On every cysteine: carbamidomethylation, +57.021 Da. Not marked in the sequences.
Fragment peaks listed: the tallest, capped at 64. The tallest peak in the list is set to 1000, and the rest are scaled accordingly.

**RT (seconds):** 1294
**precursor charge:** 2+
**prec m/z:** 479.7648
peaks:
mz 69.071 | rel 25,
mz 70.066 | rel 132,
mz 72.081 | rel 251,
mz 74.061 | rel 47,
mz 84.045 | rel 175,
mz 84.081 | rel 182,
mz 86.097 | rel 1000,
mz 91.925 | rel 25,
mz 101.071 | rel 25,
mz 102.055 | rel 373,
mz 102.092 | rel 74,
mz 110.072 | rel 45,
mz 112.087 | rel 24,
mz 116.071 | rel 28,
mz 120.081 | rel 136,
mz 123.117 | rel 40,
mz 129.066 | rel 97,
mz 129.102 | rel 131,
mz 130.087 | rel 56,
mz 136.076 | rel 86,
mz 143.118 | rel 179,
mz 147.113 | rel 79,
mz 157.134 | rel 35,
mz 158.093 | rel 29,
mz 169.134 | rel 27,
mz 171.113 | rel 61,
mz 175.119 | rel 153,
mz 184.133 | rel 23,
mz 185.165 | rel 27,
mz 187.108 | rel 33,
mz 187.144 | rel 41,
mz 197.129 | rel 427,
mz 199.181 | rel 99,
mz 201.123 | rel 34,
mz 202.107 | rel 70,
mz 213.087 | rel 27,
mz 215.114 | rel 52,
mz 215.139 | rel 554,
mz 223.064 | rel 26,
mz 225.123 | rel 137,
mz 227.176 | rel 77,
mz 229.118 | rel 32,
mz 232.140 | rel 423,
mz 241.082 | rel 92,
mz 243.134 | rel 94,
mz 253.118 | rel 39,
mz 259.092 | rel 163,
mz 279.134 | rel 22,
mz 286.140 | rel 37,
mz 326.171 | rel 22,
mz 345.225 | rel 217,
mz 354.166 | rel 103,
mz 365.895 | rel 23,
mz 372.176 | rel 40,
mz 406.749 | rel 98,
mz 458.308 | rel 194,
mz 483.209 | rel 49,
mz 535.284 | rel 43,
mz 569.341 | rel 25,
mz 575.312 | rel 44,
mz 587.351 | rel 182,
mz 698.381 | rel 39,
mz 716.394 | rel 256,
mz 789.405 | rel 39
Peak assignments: 175.119 [y1 +R], 232.140 [y2 +G], 345.225 [y3 +I], 458.308 [y4 +L], 587.351 [y5 +E], 716.394 [y6 +E], 243.134 [b2 +EI], 372.176 [b3 +E], 158.093 [y1-NH3], 215.114 [y2-NH3], 569.341 [y5-H2O], 698.381 [y6-H2O], 225.123 [b2-H2O], 354.166 [b3-H2O], 483.209 [b4-H2O], 102.055 [a1], 215.139 [a2], 143.118 [int(IG-CO)], 171.113 [int(IG)], 199.181 [int(LI-CO)], 227.176 [int(LI)], 241.082 [int(EE-H2O)], 259.092 [int(EE)], 84.045 [immonium E-H2O], 86.097 [immonium L/I], 112.087 [immonium R-NH3]
Interpretation: EIEELIGR
Conf.: confident, 99%
Close rivals: none found
Modified residues: none
Elemental formula: C41H71N11O15
Monoisotopic mass: 957.5131 Da
Intensity explained: 65%
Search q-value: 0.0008
From protein: ATPase AAA-2 domain protein (Cthe_1789, A3DGD1)
Neutral mass: 957.515 Da
Residues the ladder does not order: E1-I2

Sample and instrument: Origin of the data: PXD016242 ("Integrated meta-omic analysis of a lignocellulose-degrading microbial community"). Sample details: organism: SEM1b microbial consortium (Ruminiclostridium thermocellum, Coprothermobacter proteolyticus, Methanothermobacter thermautotrophicus and others); material: cells from culture; medium: spruce cellulose medium; time: 13 h. The protein sample was treated with trypsin for digestion. Fragmentation: HCD; instrument: Q Exactive.